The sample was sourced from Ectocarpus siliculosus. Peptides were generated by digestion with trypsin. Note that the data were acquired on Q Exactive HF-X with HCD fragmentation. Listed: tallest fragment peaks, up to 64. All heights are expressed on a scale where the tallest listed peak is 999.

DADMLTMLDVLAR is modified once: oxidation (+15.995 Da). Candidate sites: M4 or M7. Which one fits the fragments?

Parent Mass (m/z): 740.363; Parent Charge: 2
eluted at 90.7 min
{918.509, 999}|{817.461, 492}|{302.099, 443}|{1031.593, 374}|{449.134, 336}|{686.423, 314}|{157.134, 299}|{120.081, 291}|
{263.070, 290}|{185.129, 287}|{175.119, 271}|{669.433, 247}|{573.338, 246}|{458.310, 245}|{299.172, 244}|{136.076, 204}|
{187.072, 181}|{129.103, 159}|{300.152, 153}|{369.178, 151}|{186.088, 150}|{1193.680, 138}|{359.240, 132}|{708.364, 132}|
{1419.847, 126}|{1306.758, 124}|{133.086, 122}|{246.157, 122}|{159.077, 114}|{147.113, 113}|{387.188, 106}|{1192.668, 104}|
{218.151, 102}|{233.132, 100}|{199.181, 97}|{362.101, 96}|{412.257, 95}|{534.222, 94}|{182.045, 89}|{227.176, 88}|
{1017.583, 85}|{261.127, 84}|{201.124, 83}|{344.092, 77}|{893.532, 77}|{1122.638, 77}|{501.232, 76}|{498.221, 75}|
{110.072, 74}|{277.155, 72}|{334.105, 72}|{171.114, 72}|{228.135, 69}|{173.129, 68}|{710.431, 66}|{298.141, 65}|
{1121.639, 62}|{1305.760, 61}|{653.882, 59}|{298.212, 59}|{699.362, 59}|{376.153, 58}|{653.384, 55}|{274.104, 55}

Take y7 at 817.461, y8 at 918.509 and y9 at 1031.593: this evidence fits M4 and not M7. DADM(ox)LTMLDVLAR, with M4 as the site.

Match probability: 0.99
Fragment ions: [(157.134, "internal-LA-CO"), (159.077, "a2"), (175.119, "y1"), (185.129, "internal-LA"), (187.072, "b2"), (233.132, "internal-M(ox)L-CO"), (246.157, "y2"), (261.127, "internal-M(ox)L"), (263.070, "internal-DM(ox)"), (274.104, "a3"), (302.099, "b3"), (334.105, "internal-ADM(ox)"), (359.240, "y3"), (376.153, "internal-DM(ox)L"), (449.134, "b4"), (458.310, "y4"), (498.221, "b5-CH4SO"), (573.338, "y5"), (686.423, "y6"), (708.364, "parent-CH4SO^2"), (817.461, "y7"), (918.509, "y8"), (1031.593, "y9")]